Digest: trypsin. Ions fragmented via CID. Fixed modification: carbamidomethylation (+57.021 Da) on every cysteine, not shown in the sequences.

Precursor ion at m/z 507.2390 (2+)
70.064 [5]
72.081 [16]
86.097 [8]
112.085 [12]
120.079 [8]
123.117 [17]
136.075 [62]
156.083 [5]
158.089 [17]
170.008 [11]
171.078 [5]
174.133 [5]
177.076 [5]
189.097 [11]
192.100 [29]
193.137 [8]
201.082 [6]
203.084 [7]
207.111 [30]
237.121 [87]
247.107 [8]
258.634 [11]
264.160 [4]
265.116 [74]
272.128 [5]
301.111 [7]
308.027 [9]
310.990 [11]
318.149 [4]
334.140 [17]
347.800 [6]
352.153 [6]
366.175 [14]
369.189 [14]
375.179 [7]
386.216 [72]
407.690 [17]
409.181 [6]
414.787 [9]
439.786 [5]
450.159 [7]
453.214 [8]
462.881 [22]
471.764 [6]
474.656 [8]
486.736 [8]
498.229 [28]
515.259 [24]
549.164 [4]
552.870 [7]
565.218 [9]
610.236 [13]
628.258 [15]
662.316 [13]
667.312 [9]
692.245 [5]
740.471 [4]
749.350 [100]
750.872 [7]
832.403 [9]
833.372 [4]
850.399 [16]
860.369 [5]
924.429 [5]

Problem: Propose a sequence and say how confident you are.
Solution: YTSFEPGGR, probability 99%

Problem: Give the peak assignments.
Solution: 749.35 is y7, 237.12 is a2, 265.12 is b2, 386.22 is y4, 136.08 is immonium Y, 498.23 is p-H2O²⁺, 515.26 is y5, 334.14 is b3-H2O, 158.09 is y1-NH3, 850.40 is y8, 628.26 is b5, 369.19 is y4-NH3, 366.18 is y7-H2O²⁺, 610.24 is b5-H2O, 662.32 is y6, 112.09 is immonium R-NH3, 832.40 is y8-H2O, 247.11 is b2-H2O, 120.08 is immonium F, 375.18 is y7²⁺, 352.15 is b3, 70.06 is immonium P, 272.13 is y3-NH3, 833.37 is y8-NH3